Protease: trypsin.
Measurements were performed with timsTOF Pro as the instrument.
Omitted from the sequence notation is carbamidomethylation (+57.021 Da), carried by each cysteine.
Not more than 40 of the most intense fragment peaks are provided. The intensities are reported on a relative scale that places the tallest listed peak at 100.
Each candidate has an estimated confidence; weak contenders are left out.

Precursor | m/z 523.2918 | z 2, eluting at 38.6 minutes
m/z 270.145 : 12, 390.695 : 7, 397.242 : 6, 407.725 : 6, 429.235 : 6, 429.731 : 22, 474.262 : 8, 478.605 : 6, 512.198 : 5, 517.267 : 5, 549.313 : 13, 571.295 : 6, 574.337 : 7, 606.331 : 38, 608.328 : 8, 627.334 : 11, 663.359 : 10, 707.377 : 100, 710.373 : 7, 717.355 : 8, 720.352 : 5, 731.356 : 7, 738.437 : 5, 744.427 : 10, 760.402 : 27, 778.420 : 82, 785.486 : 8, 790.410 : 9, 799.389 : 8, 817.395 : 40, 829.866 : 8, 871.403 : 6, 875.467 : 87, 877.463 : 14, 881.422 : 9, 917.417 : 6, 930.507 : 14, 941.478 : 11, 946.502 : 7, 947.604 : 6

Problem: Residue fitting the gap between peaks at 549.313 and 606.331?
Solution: Measured gap 57.018 versus residue mass 57.021: a match to glycine (G).

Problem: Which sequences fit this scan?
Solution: VAPATGLFNR
Match confidence: firm, 99%

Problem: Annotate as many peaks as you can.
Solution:
707.377,y6
875.467,y8
778.420,y7
606.331,y5
760.402,y7-H2O
549.313,y4
270.145,int. PAT
946.502,y9
429.235,y8-H2O++

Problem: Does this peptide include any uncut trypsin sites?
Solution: The peptide contains none.